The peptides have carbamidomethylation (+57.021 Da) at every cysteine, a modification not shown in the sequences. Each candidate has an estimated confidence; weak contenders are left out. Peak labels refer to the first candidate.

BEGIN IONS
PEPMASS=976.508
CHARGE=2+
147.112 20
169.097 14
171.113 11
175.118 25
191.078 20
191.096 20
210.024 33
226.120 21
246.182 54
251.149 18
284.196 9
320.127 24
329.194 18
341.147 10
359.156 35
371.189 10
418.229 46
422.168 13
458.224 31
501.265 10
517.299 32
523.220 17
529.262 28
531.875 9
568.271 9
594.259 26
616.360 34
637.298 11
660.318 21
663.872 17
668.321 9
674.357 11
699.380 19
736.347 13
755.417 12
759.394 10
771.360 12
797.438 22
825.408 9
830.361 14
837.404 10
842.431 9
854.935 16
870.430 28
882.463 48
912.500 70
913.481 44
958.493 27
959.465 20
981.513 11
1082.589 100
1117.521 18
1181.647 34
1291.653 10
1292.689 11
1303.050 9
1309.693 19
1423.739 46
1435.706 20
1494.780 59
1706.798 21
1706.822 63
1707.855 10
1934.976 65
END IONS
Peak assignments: 147.112 y1 | 171.113 VA internal | 226.120 b2-H2O | 246.182 y2 | 341.147 b3-H2O | 359.156 b3 | 371.189 VVGD internal | 418.229 y4 | 458.224 b4 | 501.265 a5 | 517.299 y5 | 529.262 b5 | 616.360 y6 | 660.318 b12-NH3++ | 759.394 b14-NH3++ | 771.360 b7 | 797.438 y15++ | 842.431 a8 | 854.935 y16++ | 870.430 b8 | 882.463 y8 | 1082.589 y10 | 1181.647 y11 | 1292.689 y12-NH3 | 1309.693 y12 | 1423.739 y13 | 1435.706 b13 | 1494.780 y14 | 1706.822 b16
Proposed peptides:
* DKDVANQVTVHEVVGDVK (prob. 0.99)
Modifications: none | Calculated mass: 1951.0011 Da | Explained intensity: 56% | Bonds covered: 13 of 17 | Species: Streptomyces rimosus | Neutral mass: 1951.001 Da | Stretches of unproven order: D1-K2, T9-V10, H11-E12, G15-D16

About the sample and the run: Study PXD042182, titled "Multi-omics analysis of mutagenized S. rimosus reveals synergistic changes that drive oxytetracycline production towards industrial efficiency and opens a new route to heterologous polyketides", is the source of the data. The biological material was derived from Streptomyces rimosus subsp. rimosus. Experimental condition: material: cells. The protease here was trypsin. Mass spectrometer used: Q Exactive HF. Multiply charged fragments may be listed at their singly charged m/z, since the data were charge-deconvoluted.